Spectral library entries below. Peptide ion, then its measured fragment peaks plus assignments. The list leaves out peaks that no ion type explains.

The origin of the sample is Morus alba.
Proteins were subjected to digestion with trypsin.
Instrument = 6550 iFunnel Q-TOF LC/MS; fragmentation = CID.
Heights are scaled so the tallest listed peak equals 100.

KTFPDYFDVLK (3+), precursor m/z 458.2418
* 70.0640 / 64 <immonium P>
* 72.0815 / 51 <immonium V>
* 84.0807 / 39 <immonium K-NH3>
* 86.0944 / 18 <immonium L/I>
* 120.0811 / 79 <immonium F>
* 129.1003 / 30 <y1-H2O>
* 136.0740 / 100 <immonium Y>
* 147.1103 / 63 <y1>
* 230.1455 / 16 <b2>
* 295.1508 / 14 <b5++>
* 311.1842 / 19 <y5++>
* 359.2690 / 15 <y3>
* 377.2177 / 14 <b3>
* 392.7136 / 14 <y6++>
* 441.7107 / 23 <b7-NH3++>
* 474.2874 / 31 <y4>
* 498.7481 / 21 <y8++>
* 589.2939 / 60 <b5>
* 621.3574 / 52 <y5>
* 752.3571 / 23 <b6>
ID confidence: high

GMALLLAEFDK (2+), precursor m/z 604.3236
* 86.0948 / 88 <immonium L/I>
* 161.0716 / 21 <a2>
* 189.0671 / 57 <b2>
* 260.1035 / 89 <b3>
* 373.1877 / 62 <b4>
* 409.2058 / 45 <y3>
* 458.2794 / 29 <a5>
* 486.2671 / 44 <b5>
* 538.2421 / 15 <y4>
* 609.2878 / 50 <y5>
* 722.3666 / 77 <y6>
* 835.4569 / 100 <y7>
* 948.5527 / 25 <y8>
* 1019.5806 / 49 <y9>
ID confidence: high

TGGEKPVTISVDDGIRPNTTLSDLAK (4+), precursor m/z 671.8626
* 60.0431 / 7 <immonium S>
* 72.0795 / 27 <immonium V>
* 74.0590 / 11 <y1++>
* 86.0956 / 100 <immonium L/I>
* 129.1015 / 21 <y1-H2O>
* 147.1094 / 6 <y1>
* 159.0759 / 12 <b2>
* 159.1116 / 14 <int(SV-CO)>
* 187.1072 / 20 <int(SV)>
* 187.1422 / 10 <int(TI-CO)>
* 215.1386 / 6 <int(TI)>
* 218.1476 / 6 <y2>
* 331.2292 / 7 <y3>
* 345.1351 / 8 <b4>
* 385.7039 / 7 <b8++>
* 433.2439 / 5 <b9-H2O++>
* 442.2428 / 9 <b9++>
* 473.2349 / 6 <b5>
* 476.7563 / 30 <b10-H2O++>
* 485.7612 / 9 <b10++>
* 572.3013 / 7 <y16+++>
* 608.3276 / 6 <y11++>
* 639.0032 / 6 <y18+++>
* 639.3351 / 11 <y18+++ 13C>
* 669.3482 / 5 <b7>
* 693.3900 / 10 <y13++>
* 742.3978 / 5 <y14-NH3++>
* 750.9140 / 11 <y14++>
* 752.4027 / 15 <b8-H2O>
* 770.4080 / 26 <b8>
* 808.4211 / 64 <y15++>
* 813.4155 / 5 <b16++>
* 842.7778 / 5 <y24+++>
* 857.9523 / 14 <y16++>
* 858.4552 / 19 <y16++ 13C>
* 861.8031 / 5 <y25+++>
* 883.4888 / 10 <b9>
* 892.4612 / 8 <y17-H2O++>
* 901.4719 / 33 <y17++>
* 952.5080 / 8 <b10-H2O>
* 970.5082 / 7 <b10>
ID confidence: high

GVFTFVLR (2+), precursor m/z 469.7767
* 72.0793 / 28 <immonium V>
* 86.0950 / 16 <immonium L/I>
* 120.0795 / 79 <immonium F>
* 129.1010 / 100 <a2>
* 157.0965 / 41 <b2>
* 175.1159 / 19 <y1>
* 221.1277 / 17 <int(FT-CO)>
* 249.1225 / 22 <int(FT)>
* 267.6760 / 3 <y4++>
* 288.1993 / 7 <y2>
* 318.1943 / 3 <y5++>
* 370.2377 / 3 <y3-NH3>
* 382.7278 / 12 <y6-H2O++>
* 387.1953 / 6 <b4-H2O>
* 387.2684 / 17 <y3>
* 391.7372 / 19 <y6++>
* 405.2115 / 9 <b4>
* 460.7720 / 24 <precursor-H2O++>
* 461.2564 / 8 <precursor-NH3++>
* 534.3379 / 39 <y4>
* 552.2721 / 5 <b5>
* 635.3876 / 54 <y5>
* 764.4371 / 3 <b7>
* 782.4518 / 55 <y6>
ID confidence: high

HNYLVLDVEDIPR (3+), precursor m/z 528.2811
* 72.0795 / 100 <immonium V>
* 86.0971 / 94 <immonium L/I>
* 88.0377 / 6 <immonium D>
* 102.0545 / 28 <immonium E>
* 110.0710 / 21 <immonium H>
* 229.1182 / 21 <int(LD)>
* 252.1080 / 19 <b2>
* 272.1714 / 28 <y2>
* 370.7016 / 14 <b6++>
* 385.2558 / 32 <y3>
* 391.1942 / 8 <int(NYL)>
* 415.1740 / 14 <b3>
* 483.2517 / 9 <y4-NH3>
* 500.2781 / 39 <y4>
* 599.3244 / 7 <a5>
* 611.3096 / 8 <y5-H2O>
* 627.3248 / 39 <b5>
* 629.3241 / 43 <y5>
* 740.3993 / 13 <b6>
* 843.4141 / 14 <y7>
* 855.4382 / 38 <b7>
ID confidence: high